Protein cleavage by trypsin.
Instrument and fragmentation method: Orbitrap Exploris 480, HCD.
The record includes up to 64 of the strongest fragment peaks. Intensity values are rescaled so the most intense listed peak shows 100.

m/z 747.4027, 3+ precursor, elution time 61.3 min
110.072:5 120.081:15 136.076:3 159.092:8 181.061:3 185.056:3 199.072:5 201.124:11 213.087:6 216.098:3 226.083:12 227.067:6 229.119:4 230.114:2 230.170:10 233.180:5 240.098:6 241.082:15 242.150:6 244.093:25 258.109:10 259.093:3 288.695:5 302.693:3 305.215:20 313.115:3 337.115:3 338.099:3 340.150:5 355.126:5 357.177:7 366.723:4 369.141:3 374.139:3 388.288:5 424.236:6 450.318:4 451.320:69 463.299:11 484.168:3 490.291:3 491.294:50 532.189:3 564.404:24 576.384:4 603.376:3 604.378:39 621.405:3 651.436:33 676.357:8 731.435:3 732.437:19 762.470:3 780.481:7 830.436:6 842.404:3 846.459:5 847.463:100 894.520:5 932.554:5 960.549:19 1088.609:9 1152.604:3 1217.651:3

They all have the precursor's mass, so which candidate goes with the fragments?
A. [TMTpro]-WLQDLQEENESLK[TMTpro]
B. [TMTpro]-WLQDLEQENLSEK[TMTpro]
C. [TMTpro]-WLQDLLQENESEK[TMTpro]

The peptide is [TMTpro]-WLQDLQEENESLK[TMTpro] (A). Compare the matched b and y ions: 13 for A, 9 for B and 6 for C.

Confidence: high
Annotated peaks: 159.09 = Imm-W; 201.12 = int. SL; 216.10 = int. QD-CO; 229.12 = int. DL; 230.11 = int. QE-CO; 240.10 = int. QE-H2O; 241.08 = int. EE-H2O; 242.15 = int. LQ; 244.09 = int. QD; 258.11 = int. QE; 259.09 = int. EE; 305.22 = intact tag; 357.18 = int. LQD; 451.32 = y1; 463.30 = a1; 491.29 = b1; 564.40 = y2; 576.38 = a2; 604.38 = b2; 651.44 = y3; 732.44 = b3; 762.47 = y4-H2O; 780.48 = y4; 830.44 = b4-NH3; 847.46 = b4; 894.52 = y5; 932.55 = a5; 960.55 = b5; 1088.61 = b6; 1152.60 = y7; 1217.65 = b7